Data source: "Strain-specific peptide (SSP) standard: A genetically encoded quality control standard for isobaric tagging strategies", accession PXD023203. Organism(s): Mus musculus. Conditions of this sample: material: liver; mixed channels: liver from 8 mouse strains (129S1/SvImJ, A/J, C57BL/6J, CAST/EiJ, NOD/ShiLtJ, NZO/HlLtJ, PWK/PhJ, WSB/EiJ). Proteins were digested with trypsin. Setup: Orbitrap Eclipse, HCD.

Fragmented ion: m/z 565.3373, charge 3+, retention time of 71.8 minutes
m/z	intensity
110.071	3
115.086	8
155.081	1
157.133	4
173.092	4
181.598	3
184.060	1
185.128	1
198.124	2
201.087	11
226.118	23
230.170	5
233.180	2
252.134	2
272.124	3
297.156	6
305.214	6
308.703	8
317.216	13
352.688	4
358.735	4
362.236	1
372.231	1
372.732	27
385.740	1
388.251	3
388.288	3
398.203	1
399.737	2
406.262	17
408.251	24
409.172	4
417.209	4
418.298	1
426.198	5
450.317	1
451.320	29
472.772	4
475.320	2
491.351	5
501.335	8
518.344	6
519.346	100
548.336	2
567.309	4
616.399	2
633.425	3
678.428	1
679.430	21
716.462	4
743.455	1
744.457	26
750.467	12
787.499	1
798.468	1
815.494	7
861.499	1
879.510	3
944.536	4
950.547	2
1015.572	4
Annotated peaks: 451.320: y1+ +K[+304.2071] | 679.430: y3+ +LD | 750.467: y4+ +A | 879.510: y5+ +E | 950.547: y6+ +A | 406.262: b1+ +[+304.2071]-T | 519.346: b2+ +L | 616.399: b3+ +P | 744.457: b4+ +Q | 815.494: b5+ +A | 944.536: b6+ +E | 1015.572: b7+ +A | 548.336: y2-H2O+ | 861.499: y5-H2O+ | 501.335: b2-H2O+ | 798.468: b5-NH3+ | 491.351: a2+ | 716.462: a4+ | 787.499: a5+ | 157.133: int. AL-CO | 173.092: int. AE-CO | 185.128: int. AL | 198.124: int. PQ-CO | 201.087: int. AE | 226.118: int. PQ | 272.124: int. AEA | 297.156: int. PQA | 426.198: int. PQAE | 305.214: whole tag
Matches:
#1 [+304.2071]-TLPQAEALDK[+304.2071]	0.99
Theoretical neutral mass: 1692.9907 Da
Explained intensity: 68%
From protein: GTP:AMP phosphotransferase AK3, mitochondrial (Ak3, Q9WTP7)
Protein positions: 95-104
Measured neutral mass: 1692.990 Da